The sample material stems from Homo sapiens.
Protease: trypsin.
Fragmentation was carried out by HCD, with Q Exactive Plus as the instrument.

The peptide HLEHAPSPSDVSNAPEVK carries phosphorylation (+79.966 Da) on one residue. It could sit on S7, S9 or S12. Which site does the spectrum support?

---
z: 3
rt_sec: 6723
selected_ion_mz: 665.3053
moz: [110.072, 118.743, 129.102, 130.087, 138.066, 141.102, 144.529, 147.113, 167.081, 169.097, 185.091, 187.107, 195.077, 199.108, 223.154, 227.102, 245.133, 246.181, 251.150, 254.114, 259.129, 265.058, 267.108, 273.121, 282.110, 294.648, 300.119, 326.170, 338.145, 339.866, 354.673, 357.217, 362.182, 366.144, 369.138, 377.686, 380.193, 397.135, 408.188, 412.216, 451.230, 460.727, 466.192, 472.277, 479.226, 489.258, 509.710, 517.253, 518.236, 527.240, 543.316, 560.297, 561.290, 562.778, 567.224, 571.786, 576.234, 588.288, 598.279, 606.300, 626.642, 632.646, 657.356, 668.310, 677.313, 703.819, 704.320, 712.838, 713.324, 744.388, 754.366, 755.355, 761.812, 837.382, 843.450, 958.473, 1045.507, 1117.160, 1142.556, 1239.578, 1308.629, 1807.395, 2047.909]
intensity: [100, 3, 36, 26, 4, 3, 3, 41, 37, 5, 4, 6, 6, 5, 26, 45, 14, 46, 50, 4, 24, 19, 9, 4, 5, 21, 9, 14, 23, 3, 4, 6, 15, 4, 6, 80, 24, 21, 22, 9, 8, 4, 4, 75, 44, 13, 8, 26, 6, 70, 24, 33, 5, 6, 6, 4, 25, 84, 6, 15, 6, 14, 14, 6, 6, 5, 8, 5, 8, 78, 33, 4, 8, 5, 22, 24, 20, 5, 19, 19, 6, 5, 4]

There is a fit between y11(2+) at 571.786, y10 at 1045.507 and y11 at 1142.556 and S7, and none between y11(2+) at 571.786, y10 at 1045.507 and y11 at 1142.556 and S9. With the modification on S7 there is a fit to b10(2+) at 576.234, y7 at 744.388 and y9 at 958.473; with it on S12 there is not. It is on S7, making the peptide HLEHAPS(+79.97)PSDVSNAPEVK.

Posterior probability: 0.99
Identified fragments:
- 110.072: imm H
- 588.288: b5
- 377.686: b7-H3PO4(2+)
- 744.388: y7
- 472.277: y4
- 527.240: b10-H3PO4(2+)
- 251.150: b2
- 246.181: y2
- 227.102: int. PE
- 147.113: y1
- 167.081: int. PS-H2O
- 129.102: y1-H2O
- 560.297: a5
- 754.366: b7-H3PO4
- 517.253: b4
- 130.087: y1-NH3
- 223.154: a2
- 576.234: b10(2+)
- 259.129: b4(2+)
- 958.473: y9
- 380.193: b3
- 543.316: y5
- 338.145: int. EHA
- 843.450: y8
- 294.648: b5(2+)
- 1045.507: y10
- 1142.556: y11
- 1239.578: b12-H3PO4
- 265.058: int. PS(+79.97)
- 362.182: b3-H2O
- 606.300: y12-H3PO4(2+)
- 657.356: y6
- 632.646: precursor-H3PO4(3+)
- 326.170: int. PEV
- 489.258: a4
- 267.108: int. EH
- 300.119: int. PSD
- 451.230: int. LEHA
- 761.812: b14(2+)
- 509.710: b9-H2O(2+)
- 562.778: y11-H2O(2+)
- 567.224: b10-H2O(2+)
- 1308.629: y13-H3PO4
- 187.107: int. VS
- 677.313: b13-H3PO4(2+)
- 357.217: y3-H2O
- 199.108: int. PE-CO
- 712.838: b14-H3PO4(2+)
- 169.097: int. AP
- 703.819: y13(2+)
- 282.110: int. PSD-H2O
- 185.091: int. PS
- 571.786: y11(2+)
- 466.192: b8-H2O(2+)
- 273.121: int. SNA
- 141.102: int. AP-CO